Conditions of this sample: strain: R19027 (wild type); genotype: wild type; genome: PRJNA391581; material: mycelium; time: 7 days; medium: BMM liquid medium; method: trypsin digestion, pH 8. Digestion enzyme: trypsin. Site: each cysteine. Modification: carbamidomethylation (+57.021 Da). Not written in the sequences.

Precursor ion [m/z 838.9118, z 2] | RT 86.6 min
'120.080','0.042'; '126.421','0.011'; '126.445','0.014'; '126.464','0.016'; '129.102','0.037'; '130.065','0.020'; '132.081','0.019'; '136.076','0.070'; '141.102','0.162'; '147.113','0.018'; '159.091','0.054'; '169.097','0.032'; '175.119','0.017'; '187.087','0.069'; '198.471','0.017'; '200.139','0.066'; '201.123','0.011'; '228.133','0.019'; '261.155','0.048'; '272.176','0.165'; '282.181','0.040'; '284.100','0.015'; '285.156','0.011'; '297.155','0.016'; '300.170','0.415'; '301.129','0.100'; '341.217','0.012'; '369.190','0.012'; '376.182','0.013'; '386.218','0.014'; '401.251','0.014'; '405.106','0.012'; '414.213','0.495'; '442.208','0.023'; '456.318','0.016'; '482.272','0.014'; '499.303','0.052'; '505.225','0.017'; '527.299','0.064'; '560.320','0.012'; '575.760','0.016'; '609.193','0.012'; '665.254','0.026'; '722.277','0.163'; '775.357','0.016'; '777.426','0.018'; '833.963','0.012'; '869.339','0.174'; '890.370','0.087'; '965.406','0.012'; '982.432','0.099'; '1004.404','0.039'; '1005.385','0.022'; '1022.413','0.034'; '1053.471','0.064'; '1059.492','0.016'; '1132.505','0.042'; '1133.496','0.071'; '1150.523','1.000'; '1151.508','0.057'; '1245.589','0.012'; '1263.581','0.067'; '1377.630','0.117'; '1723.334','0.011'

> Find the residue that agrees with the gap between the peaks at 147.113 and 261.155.
Difference 114.042, in line with asparagine (N) (residue mass 114.043).

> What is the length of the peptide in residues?
It contains 14 residues.

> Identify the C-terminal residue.
The residue is lysine (K).

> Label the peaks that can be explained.
1150.523 -> y10 | 414.213 -> b3 | 300.170 -> b2 | 869.339 -> y7 | 272.176 -> a2 | 722.277 -> y6 | 141.102 -> int(PA-CO) | 1377.630 -> y12 | 301.129 -> int(WN) | 982.432 -> y8 | 1133.496 -> y10-NH3 | 1263.581 -> y11 | 200.139 -> int(NL-CO) | 1053.471 -> y9 | 527.299 -> b4 | 159.091 -> immonium W | 499.303 -> a4 | 261.155 -> y2 | 120.080 -> immonium F | 1132.505 -> y10-H2O | 282.181 -> int(LPA) | 129.102 -> y1-H2O | 169.097 -> int(PA) | 665.254 -> y5 | 228.133 -> int(NL) | 147.113 -> y1 | 505.225 -> y4 | 575.760 -> y10++ | 386.218 -> a3 | 376.182 -> y3 | 1245.589 -> y11-H2O | 965.406 -> y8-NH3 | 405.106 -> int(CEN[+0.9840])

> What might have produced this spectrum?
LWNLPALFGCEN[+0.9840]NK (0.95)

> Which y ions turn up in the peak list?
y1, y2, y3, y4, y5, y6, y7, y8, y9, y10, y11 and y12.